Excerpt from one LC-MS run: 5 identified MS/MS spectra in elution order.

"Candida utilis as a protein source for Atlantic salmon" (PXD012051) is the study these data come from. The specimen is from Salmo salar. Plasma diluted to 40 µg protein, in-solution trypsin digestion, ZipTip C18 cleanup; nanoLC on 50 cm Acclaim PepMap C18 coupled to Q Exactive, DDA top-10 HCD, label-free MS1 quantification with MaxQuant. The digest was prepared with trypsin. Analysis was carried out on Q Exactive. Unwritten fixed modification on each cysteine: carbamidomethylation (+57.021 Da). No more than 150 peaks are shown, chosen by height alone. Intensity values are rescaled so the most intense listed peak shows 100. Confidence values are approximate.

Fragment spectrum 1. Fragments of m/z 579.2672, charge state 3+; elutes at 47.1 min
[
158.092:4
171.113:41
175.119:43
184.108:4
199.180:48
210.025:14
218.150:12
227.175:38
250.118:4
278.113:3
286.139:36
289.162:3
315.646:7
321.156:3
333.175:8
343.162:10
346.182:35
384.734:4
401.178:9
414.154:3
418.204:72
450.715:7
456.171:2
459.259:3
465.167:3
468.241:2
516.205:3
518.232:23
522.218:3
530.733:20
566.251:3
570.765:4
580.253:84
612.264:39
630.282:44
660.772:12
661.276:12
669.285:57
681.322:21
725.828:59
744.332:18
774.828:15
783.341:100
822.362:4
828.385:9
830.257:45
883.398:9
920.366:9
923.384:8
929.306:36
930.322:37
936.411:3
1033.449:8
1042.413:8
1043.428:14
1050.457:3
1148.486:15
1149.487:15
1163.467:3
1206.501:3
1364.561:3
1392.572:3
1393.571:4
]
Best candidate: GLDLNYCRNPDNER, very high
What each peak is: 158.092 [y(1)-17]; 171.113 [b(2)]; 175.119 [y(1)]; 250.118 [internal-NY-28]; 278.113 [internal-NY]; 286.139 [b(3)]; 315.646 [y(5)^2]; 343.162 [internal-DLN]; 401.178 [y(3)-17]; 418.204 [y(3)]; 450.715 [y(7)^2]; 456.171 [internal-PDNE]; 516.205 [y(4)-17]; 522.218 [y(8)-17^2]; 530.733 [y(8)^2]; 612.264 [y(9)^2]; 630.282 [y(5)]; 660.772 [y(10)-17^2]; 661.276 [y(10)-17^2 13C]; 669.285 [y(10)^2]; 725.828 [y(11)^2]; 744.332 [y(6)]; 774.828 [y(12)-17^2]; 783.341 [y(12)^2]; 883.398 [y(7)-17]; 1043.428 [y(8)-17]; 1206.501 [y(9)-17]

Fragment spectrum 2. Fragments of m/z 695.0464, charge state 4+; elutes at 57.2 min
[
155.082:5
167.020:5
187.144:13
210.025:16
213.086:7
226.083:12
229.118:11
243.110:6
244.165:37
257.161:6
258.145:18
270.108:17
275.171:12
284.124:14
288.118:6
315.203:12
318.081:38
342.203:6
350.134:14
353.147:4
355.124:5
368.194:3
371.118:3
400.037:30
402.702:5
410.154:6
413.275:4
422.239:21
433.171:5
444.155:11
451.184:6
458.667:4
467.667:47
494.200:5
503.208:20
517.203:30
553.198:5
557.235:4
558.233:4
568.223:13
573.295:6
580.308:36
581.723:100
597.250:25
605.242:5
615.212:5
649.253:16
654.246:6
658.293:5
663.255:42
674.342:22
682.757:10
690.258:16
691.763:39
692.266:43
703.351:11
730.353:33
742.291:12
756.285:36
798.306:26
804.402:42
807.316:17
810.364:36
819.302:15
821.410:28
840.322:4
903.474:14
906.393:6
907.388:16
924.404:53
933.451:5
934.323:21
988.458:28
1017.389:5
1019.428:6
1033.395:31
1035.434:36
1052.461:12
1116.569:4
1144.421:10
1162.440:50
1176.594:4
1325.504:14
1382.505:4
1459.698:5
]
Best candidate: DGQDHHEDVEYGETLQNDDGTFQK, very high
What each peak is: 229.118 [internal-VE]; 243.110 [internal-QN]; 257.161 [y(2)-18]; 258.145 [y(2)-17]; 270.108 [internal-GET-18]; 275.171 [y(2)]; 288.118 [internal-GET]; 350.134 [internal-EYG]; 410.154 [b(7)^2]; 422.239 [y(3)]; 451.184 [internal-YGET]; 458.667 [b(8)-18^2]; 467.667 [b(8)^2]; 517.203 [b(9)^2]; 553.198 [b(5)]; 580.308 [y(5)]; 581.723 [b(10)^2]; 654.246 [b(11)-18^2]; 663.255 [b(11)^2]; 682.757 [b(12)-18^2]; 690.258 [b(6)]; 691.763 [b(12)^2]; 692.266 [b(12)^2 13C]; 756.285 [b(13)^2]; 810.364 [y(7)]; 819.302 [b(7)]; 906.393 [y(8)-18]; 907.388 [y(8)-17]; 924.404 [y(8)]; 934.323 [b(8)]; 1033.395 [b(9)]; 1035.434 [y(9)-17]; 1052.461 [y(9)]; 1144.421 [b(10)-18]; 1162.440 [b(10)]; 1325.504 [b(11)]

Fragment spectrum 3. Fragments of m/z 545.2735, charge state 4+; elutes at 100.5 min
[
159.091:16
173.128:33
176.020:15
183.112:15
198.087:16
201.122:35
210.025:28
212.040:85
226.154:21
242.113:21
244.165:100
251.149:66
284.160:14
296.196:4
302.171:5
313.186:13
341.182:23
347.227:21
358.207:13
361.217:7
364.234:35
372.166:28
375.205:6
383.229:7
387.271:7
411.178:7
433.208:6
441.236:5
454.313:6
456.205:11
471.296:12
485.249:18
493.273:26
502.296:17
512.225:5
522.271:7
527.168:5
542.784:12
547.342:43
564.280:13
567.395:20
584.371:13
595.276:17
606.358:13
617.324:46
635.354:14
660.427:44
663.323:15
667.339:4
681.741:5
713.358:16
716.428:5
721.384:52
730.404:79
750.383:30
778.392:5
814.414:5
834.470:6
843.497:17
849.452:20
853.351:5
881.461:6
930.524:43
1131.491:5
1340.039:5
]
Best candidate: AYHLLDTSDDCNLLSITVK, high
What each peak is: 347.227 [y(3)]; 372.166 [b(3)]; 485.249 [b(4)]; 547.342 [y(5)]; 660.427 [y(6)]; 713.358 [b(6)]; 1131.491 [b(10)]

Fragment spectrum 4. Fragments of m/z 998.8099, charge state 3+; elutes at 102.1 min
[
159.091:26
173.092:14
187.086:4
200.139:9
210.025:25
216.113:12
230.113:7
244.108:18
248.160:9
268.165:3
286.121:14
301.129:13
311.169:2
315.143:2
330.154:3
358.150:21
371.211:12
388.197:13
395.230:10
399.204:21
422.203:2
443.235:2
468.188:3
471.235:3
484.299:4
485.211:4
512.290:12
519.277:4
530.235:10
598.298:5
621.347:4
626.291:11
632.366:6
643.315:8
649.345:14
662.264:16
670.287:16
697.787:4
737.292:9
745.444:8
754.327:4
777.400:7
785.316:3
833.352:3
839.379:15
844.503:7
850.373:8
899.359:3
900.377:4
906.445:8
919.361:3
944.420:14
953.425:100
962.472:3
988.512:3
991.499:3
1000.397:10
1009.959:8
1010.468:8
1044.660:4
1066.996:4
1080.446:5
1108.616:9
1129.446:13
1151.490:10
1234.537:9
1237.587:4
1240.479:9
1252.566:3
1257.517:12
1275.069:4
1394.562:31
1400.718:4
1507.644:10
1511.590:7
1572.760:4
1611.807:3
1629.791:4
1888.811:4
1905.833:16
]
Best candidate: DYGTHYITEATLGGDYEYTVILDKEK, high
What each peak is: 519.277 [y(4)]; 632.366 [y(5)]; 737.292 [b(6)]; 745.444 [y(6)]; 844.503 [y(7)]; 850.373 [b(7)]; 1080.446 [b(9)]; 1108.616 [y(9)]; 1151.490 [b(10)]; 1234.537 [b(11)-18]; 1252.566 [b(11)]; 1400.718 [y(11)]; 1572.760 [y(13)]; 1611.807 [y(14)-18]; 1629.791 [y(14)]

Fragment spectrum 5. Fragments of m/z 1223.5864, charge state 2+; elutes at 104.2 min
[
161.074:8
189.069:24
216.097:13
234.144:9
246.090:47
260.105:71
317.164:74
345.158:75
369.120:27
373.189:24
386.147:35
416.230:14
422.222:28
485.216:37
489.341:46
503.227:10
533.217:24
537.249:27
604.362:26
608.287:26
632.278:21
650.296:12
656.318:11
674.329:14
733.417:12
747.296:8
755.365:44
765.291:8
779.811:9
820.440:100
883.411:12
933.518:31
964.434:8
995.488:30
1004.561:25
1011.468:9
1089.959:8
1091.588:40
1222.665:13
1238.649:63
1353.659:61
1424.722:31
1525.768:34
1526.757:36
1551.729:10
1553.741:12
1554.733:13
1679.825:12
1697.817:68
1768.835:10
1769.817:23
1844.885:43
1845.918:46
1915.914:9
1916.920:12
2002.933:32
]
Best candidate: GMGVVSAFGDTADFSAISEDTKLK, high
What each peak is: 161.074 [a(2)]; 189.069 [b(2)]; 246.090 [b(3)]; 317.164 [a(4)]; 345.158 [b(4)]; 489.341 [y(4)]; 604.362 [y(5)]; 733.417 [y(6)]; 820.440 [y(7)]; 933.518 [y(8)]; 1004.561 [y(9)]; 1091.588 [y(10)]; 1238.649 [y(11)]; 1424.722 [y(13)]; 1525.768 [y(14)]; 1679.825 [y(16)-18]; 1697.817 [y(16)]; 1844.885 [y(17)]; 1915.914 [y(18)]; 1916.920 [y(18) 13C]; 2002.933 [y(19)]